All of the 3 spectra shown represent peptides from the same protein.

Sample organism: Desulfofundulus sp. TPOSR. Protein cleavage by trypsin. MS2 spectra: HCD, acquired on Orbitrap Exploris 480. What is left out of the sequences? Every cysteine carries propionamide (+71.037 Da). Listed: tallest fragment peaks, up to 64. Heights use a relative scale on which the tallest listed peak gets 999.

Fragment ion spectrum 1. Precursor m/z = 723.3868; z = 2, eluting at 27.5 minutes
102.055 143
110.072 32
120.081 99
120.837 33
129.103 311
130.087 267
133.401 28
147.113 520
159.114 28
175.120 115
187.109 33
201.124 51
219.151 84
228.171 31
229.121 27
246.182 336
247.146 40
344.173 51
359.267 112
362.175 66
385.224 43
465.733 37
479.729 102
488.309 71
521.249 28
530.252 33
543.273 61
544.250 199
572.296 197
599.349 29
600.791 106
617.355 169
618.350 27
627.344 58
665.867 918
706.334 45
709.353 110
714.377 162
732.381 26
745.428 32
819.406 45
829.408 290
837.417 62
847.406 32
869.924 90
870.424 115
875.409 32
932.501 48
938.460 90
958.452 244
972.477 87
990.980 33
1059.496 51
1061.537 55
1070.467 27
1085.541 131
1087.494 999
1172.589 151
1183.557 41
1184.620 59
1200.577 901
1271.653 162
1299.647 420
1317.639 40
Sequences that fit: {"DLRELSDEELVK": "highly likely"}
Interpreted peaks: 102.06 immonium E; 129.10 y1-18; 130.09 y1-17; 147.11 y1; 201.12 a2; 228.17 y2-18; 229.12 b2; 246.18 y2; 359.27 y3; 385.22 b3; 479.73 b8^2; 488.31 y4; 544.25 b9^2; 599.35 y5-18; 600.79 b10^2; 617.36 y5; 627.34 b5; 665.87 y11^2; 714.38 b6; 732.38 y6; 819.41 y7; 829.41 b7; 932.50 y8; 958.45 b8; 1059.50 a9; 1061.54 y9; 1070.47 b9-17; 1087.49 b9; 1172.59 a10; 1183.56 b10-17; 1200.58 b10; 1271.65 a11; 1299.65 b11
Likely also present: FVDFTQHPNWR/2 at m/z 723.85, with 175.12 y1; 247.15 b2; 362.18 b3; 572.30 y4; 709.35 y5; 837.42 y6; 875.41 b7; 938.46 y7

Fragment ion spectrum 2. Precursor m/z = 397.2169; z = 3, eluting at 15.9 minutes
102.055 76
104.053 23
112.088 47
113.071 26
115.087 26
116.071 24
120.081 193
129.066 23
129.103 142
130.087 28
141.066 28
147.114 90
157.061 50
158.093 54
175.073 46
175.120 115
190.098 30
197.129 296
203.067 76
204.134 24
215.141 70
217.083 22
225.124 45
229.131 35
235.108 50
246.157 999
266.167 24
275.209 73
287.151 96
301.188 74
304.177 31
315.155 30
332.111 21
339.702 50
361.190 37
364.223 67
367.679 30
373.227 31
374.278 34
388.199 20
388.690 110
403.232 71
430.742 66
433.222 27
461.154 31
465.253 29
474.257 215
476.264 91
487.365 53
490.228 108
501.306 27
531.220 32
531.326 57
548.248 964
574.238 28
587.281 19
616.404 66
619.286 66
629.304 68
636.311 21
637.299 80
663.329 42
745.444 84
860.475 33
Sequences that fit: {"ELSDEELVKK": "almost certain"}
Interpreted peaks: 102.06 a1; 129.10 y1-18; 130.09 y1-17; 147.11 y1; 215.14 a2; 225.12 b2-18; 275.21 y2; 364.22 y6-18^2; 373.23 y6^2; 374.28 y3; 430.74 y7^2; 465.25 y8-18^2; 474.26 y8^2; 487.37 y4; 574.24 b5; 616.40 y5; 745.44 y6; 860.48 y7

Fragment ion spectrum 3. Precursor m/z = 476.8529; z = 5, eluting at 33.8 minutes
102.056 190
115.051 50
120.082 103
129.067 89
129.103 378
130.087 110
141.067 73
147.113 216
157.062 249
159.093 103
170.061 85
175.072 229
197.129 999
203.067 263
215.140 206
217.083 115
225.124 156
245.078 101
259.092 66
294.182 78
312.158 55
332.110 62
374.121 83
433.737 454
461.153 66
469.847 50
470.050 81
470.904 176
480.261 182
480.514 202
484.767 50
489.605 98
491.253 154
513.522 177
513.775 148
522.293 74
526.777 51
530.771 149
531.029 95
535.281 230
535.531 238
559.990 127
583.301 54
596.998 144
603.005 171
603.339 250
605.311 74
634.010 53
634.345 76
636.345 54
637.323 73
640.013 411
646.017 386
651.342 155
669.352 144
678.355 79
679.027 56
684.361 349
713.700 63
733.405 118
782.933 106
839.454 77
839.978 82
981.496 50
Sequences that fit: {"ELSDEELVKKLDDSKDELFK": "almost certain"}
Interpreted peaks: 102.06 a1; 120.08 immonium F; 129.10 y1-18; 130.09 y1-17; 147.11 y1; 215.14 a2; 225.12 b2-18; 294.18 y2; 312.16 b3-18; 332.11 internal SDE; 374.12 internal DEE; 433.74 y7^2; 461.15 internal SDEE; 491.25 y8^2; 522.29 y13^3; 559.99 y14^3; 603.01 y15^3; 603.34 y15^3+i; 605.31 y10^2; 634.35 b11-17^2; 646.02 y16^3; 651.34 y5; 669.35 y11^2; 684.36 y17^3; 733.41 y12^2; 782.93 y13^2; 981.50 y8

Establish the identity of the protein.
Large ribosomal subunit protein uL29 (rpmC, A0A1M6G8I7, Desulfofundulus thermosubterraneus).

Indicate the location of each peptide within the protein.
DLRELSDEELVK (5-16), ELSDEELVKK (8-17), ELSDEELVKKLDDSKDELFK (8-27).

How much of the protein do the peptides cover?
Coverage 34% (23/67 residues).